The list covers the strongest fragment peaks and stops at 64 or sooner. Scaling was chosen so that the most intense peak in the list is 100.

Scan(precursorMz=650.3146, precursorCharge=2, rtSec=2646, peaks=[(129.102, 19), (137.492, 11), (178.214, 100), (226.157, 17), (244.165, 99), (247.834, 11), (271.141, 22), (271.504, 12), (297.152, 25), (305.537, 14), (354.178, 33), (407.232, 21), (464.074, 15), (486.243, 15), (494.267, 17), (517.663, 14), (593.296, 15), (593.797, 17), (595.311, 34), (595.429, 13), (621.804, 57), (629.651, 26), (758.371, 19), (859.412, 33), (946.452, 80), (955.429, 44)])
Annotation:
y1-H2O 129.102
y2-H2O 226.157
y2 244.165
b2 354.178
y3 407.232
y4 494.267
y5 595.311
y6 758.371
y7 859.412
y8 946.452
Likeliest peptide: [-17.0265]-QK[+114.0429]STYTSYPK, probability 0.99
Modified residues: cyclisation to pyroglutamate on the N-terminus and a diglycine remnant of ubiquitin on K2 | Chemical formula: C58H86N14O20 | Monoisotopic mass: 1298.6143 Da | Error: +0.3 ppm | Explained intensity: 47% | Bond coverage: 7 of 9 | Taxon: Homo sapiens | Residues the ladder does not order: Q1-K2, P9-K10

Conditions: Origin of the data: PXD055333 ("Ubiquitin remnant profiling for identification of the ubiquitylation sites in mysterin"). The specimen is from Homo sapiens. Recorded for this sample: strain: HEK293T; material: cells; genotype: mysterin RING finger mutant (H4014N) overexpression; extract: K-ε-GG ubiquitin remnant peptide enrichment. Cleavage enzyme: trypsin. Measured on Orbitrap Fusion Lumos (HCD).